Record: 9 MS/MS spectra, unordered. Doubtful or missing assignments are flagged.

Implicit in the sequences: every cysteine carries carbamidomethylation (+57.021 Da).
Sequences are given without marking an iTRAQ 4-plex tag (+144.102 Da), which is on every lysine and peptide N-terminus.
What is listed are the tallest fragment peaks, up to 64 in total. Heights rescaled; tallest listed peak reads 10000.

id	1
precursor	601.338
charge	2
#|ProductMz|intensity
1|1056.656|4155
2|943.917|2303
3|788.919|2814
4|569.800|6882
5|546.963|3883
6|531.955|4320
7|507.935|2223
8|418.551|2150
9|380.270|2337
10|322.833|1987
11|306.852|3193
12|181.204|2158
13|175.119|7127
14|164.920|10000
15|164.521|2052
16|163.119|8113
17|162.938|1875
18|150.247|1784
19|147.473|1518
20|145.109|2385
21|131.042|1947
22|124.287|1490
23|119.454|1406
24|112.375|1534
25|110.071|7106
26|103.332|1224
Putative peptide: unknown
Measured neutral mass: 1200.661 Da

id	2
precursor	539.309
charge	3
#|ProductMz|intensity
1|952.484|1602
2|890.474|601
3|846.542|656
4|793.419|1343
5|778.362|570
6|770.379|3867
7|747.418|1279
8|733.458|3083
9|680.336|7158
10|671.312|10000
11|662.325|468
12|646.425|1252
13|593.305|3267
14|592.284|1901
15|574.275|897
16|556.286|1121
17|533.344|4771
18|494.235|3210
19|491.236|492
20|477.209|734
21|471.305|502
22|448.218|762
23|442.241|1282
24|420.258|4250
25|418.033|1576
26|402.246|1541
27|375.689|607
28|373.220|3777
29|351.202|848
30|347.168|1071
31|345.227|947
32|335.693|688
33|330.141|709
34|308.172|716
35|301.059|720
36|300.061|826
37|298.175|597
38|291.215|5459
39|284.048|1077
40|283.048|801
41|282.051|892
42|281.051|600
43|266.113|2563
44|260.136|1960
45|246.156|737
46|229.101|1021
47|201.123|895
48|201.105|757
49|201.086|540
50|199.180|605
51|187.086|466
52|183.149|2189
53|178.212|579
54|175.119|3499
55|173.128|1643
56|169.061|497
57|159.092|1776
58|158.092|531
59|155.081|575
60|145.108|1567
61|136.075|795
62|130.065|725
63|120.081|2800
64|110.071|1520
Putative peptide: none found
Measured neutral mass: 1614.905 Da

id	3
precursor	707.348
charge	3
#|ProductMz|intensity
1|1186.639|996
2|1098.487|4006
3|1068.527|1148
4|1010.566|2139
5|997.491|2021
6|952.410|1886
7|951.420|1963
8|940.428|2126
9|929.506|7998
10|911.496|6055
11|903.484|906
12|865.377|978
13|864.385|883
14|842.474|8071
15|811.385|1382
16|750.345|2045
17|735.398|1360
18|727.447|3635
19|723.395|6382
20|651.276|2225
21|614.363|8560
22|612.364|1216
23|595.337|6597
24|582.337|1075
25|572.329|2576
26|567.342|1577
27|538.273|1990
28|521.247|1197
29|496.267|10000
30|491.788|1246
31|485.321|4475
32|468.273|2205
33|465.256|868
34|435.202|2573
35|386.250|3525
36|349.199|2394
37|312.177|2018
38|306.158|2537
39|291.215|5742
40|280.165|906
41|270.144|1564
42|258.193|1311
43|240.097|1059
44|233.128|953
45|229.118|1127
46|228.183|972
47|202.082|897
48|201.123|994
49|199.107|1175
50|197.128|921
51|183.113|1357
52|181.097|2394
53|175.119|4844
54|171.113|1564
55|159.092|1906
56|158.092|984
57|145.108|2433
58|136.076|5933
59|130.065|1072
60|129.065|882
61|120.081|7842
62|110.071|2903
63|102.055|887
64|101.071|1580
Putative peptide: unassigned
Measured neutral mass: 2119.022 Da

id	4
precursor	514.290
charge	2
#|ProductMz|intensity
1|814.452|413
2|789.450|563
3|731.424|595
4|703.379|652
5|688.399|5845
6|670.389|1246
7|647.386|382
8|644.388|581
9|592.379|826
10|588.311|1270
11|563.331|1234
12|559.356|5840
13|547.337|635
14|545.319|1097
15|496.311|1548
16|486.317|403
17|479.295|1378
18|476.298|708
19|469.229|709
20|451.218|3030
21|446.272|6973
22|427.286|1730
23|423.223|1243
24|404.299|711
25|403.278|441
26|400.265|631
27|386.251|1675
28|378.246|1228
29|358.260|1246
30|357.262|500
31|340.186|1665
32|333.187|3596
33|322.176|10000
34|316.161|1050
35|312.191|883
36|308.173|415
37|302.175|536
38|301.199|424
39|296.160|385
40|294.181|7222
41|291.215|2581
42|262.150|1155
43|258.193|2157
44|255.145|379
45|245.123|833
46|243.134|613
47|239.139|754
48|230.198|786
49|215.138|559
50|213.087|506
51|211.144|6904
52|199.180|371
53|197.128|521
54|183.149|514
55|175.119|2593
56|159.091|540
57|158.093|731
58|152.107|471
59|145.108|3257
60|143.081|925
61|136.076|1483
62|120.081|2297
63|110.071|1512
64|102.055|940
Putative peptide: no peptide assigned
Measured neutral mass: 1026.565 Da

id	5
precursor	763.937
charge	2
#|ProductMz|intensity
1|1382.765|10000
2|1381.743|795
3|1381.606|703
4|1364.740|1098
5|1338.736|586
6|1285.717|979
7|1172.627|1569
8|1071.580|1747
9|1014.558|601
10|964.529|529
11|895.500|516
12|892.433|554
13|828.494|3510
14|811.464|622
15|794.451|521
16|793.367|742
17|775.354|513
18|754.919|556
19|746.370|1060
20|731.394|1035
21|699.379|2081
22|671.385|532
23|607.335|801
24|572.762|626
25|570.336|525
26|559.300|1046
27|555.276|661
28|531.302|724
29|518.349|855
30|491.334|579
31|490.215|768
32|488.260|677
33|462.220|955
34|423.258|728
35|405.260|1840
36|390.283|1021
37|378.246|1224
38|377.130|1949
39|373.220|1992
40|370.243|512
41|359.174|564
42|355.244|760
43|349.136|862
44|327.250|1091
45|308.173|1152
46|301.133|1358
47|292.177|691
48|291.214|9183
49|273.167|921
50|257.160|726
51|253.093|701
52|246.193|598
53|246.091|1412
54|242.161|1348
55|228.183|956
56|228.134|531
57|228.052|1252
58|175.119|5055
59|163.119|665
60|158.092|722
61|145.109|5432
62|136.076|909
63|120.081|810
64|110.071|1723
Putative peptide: no reliable match
Measured neutral mass: 1525.859 Da

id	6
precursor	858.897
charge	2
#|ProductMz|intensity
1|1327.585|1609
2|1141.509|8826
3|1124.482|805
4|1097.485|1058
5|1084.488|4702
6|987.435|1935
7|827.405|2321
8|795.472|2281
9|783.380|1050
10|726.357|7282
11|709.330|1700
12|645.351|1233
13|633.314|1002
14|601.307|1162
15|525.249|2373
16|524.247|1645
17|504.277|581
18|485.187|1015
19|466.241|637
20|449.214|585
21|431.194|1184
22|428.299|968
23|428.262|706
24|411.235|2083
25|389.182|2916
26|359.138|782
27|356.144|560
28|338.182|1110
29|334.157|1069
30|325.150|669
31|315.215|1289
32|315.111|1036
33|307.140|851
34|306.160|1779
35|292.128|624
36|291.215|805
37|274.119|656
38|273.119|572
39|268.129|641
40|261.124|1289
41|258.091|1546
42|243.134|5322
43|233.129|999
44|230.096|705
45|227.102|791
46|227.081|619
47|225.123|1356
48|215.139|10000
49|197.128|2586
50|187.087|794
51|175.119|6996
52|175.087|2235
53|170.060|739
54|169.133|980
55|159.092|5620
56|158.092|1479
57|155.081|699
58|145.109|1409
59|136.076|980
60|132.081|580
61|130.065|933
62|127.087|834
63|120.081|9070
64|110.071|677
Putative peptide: unassigned
Measured neutral mass: 1715.779 Da

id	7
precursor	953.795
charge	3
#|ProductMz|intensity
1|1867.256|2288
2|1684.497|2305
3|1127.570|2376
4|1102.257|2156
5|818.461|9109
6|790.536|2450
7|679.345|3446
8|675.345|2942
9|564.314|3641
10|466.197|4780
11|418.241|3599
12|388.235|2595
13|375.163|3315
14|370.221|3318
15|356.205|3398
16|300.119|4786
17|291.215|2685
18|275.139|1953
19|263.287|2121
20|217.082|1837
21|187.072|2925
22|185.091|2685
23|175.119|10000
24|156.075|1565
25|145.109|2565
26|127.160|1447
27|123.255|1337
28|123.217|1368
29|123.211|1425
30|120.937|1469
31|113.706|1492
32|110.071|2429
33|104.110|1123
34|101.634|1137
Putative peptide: unassigned
Measured neutral mass: 2858.363 Da

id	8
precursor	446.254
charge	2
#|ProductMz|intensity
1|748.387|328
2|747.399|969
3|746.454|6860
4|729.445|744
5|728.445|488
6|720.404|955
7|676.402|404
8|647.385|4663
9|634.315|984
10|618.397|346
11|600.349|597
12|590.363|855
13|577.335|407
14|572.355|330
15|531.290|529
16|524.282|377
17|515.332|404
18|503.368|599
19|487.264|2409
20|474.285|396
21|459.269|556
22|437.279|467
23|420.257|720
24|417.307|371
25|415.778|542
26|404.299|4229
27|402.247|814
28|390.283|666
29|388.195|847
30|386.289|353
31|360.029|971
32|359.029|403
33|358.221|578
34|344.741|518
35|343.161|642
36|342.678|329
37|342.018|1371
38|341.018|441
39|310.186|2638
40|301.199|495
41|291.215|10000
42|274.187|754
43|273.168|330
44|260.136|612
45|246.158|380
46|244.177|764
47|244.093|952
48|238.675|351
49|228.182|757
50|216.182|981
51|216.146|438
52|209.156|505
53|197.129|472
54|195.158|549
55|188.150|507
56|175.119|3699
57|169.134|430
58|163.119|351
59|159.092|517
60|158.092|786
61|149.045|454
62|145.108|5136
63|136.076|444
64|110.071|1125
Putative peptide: LGSEVSR [toss-up]
Measured neutral mass: 890.493 Da
Peak assignments: 145.11 tag ion, 175.12 y1+, 634.32 y6+, 402.25 b3+, 158.09 y1-NH3+, 531.29 b4+

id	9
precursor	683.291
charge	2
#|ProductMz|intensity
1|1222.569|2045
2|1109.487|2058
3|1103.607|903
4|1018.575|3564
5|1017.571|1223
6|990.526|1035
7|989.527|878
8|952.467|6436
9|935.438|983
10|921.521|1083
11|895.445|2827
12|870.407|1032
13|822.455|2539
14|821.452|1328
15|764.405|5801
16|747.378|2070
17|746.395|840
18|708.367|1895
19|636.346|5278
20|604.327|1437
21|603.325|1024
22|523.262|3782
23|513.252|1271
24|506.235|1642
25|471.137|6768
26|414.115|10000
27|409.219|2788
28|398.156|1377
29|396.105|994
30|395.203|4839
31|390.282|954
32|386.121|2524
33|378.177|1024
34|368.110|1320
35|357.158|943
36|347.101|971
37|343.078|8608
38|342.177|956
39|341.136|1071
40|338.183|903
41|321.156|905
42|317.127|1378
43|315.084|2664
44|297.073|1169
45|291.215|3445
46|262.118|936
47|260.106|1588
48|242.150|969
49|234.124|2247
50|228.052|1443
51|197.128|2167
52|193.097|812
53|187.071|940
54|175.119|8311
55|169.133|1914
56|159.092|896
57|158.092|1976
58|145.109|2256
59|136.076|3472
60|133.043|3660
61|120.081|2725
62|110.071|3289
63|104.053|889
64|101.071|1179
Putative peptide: unknown
Measured neutral mass: 1364.567 Da

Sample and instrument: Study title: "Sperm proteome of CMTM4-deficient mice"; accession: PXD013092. Organism(s): Mus musculus. The sample: material: sperm; itraq mix: Cmtm4 knockout and wild type. Enzyme used for proteolysis: trypsin. The instrument used was Q Exactive.